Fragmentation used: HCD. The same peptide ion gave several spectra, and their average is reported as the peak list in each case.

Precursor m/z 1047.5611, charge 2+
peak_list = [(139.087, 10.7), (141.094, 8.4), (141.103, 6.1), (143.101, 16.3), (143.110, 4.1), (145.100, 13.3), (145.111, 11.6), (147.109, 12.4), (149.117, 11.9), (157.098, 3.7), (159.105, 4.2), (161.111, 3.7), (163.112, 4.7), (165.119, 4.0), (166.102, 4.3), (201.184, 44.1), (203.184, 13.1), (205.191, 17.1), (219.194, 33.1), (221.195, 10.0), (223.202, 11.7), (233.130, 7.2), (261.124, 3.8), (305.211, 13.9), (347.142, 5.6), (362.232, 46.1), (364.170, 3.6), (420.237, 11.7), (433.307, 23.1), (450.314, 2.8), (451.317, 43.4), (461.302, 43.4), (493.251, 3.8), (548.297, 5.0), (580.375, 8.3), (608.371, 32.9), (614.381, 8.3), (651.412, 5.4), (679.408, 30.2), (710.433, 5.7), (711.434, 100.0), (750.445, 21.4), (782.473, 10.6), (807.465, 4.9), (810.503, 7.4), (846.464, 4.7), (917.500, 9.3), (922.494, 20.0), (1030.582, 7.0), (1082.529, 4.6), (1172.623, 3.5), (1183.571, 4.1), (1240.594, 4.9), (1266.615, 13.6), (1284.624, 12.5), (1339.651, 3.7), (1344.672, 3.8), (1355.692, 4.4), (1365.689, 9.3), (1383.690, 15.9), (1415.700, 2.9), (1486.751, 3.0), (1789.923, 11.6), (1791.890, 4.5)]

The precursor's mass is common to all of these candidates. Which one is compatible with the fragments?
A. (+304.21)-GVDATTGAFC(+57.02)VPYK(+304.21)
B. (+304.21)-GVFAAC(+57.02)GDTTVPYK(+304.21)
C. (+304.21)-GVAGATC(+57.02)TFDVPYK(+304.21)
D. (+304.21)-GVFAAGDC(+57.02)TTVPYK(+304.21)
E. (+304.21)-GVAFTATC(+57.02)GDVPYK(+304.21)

D. The number of matched b and y ions is 8 for A, 16 for B, 8 for C, 19 for D and 10 for E.

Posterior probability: 99%
Peak annotations:
451.317	y1
614.381	y2
711.434	y3
810.503	y4
1172.623	y7
1344.672	y9
1415.700	y10
1486.751	y11
362.232	b1
461.302	b2
608.371	b3
679.408	b4
750.445	b5
807.465	b6
922.494	b7
1082.529	b8
1183.571	b9
1284.624	b10
1383.690	b11
1266.615	b10-H2O
1365.689	b11-H2O
433.307	a2
580.375	a3
651.412	a4
1355.692	a11
233.130	internal PY-CO
261.124	internal PY
305.211	whole tag